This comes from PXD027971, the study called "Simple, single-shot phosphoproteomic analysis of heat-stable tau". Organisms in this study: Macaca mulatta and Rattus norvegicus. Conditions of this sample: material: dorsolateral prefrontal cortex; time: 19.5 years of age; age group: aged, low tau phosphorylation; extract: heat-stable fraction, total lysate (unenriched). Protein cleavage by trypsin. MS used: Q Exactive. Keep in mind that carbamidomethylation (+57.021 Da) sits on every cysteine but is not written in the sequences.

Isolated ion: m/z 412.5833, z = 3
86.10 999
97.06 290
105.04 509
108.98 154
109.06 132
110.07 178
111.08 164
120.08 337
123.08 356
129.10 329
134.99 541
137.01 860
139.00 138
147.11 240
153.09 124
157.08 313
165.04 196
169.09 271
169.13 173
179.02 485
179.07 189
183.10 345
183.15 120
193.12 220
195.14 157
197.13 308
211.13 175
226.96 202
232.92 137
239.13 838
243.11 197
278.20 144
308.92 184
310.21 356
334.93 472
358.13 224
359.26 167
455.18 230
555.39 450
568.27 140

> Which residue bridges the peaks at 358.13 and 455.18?
The gap is 97.05, which matches proline (P), residue mass 97.05.

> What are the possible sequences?
NQDPILPVLVK
Confidence in the match: very high, 99%

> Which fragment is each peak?
immonium L/I 86.10, y5 555.39, int(LPV) 310.21, y1-18 129.10, y1 147.11, b4 455.18, b3 358.13, b2 243.11, y3 359.26, y5(2+) 278.20, b5 568.27